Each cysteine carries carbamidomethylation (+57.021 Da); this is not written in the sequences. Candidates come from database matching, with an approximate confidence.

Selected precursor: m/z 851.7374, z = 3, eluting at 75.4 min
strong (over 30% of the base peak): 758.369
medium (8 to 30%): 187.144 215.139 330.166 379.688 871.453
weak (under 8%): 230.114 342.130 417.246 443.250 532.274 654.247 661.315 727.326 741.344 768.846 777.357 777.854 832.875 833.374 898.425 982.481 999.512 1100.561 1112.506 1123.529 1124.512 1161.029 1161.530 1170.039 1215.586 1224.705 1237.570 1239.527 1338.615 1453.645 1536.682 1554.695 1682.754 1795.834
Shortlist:
1. TLDLEEVHDANTDTQLPEDLER, secure
Calculated mass: 2552.1878 Da
Precursor mass error: +1.0 ppm
Taxon: Ixodes scapularis
Neutral mass: 2552.190 Da
Order not shown by the fragments: T1-L2, E5-A10, L20-R22
Labelled peaks:
  187.144 a2
  215.139 b2
  230.114 int(TQ)
  330.166 b3
  342.130 int(PED)
  379.688 y6^2+
  417.246 y3
  443.250 b4
  532.274 y4
  661.315 y5
  727.326 b13^2+
  741.344 y6-NH3
  758.369 y6
  768.846 b14-H2O^2+
  777.854 b14^2+
  832.875 b15-H2O^2+
  833.374 b15-NH3^2+
  871.453 y7
  898.425 b16^2+
  982.481 y8-NH3
  999.512 y8
  1100.561 y9
  1123.529 b10
  1161.029 y20-H2O^2+
  1161.530 y20-NH3^2+
  1170.039 y20^2+
  1215.586 y10
  1237.570 b11
  1338.615 b12
  1453.645 b13
  1536.682 b14-H2O
  1554.695 b14
  1682.754 b15
  1795.834 b16

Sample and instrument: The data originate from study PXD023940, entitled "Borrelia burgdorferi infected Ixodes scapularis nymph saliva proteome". Saliva collected into 2% pilocarpine-PBS; about 2 µg protein digested in-solution with trypsin in 2 M urea, reduced with TCEP, alkylated with iodoacetamide; nanoflow LC-MS/MS on a Q Exactive; spectral counting (NSAF). Recorded for this sample: organism: Ixodes scapularis; material: saliva. The peptides result from digestion with trypsin. Instrument for these spectra: Q Exactive.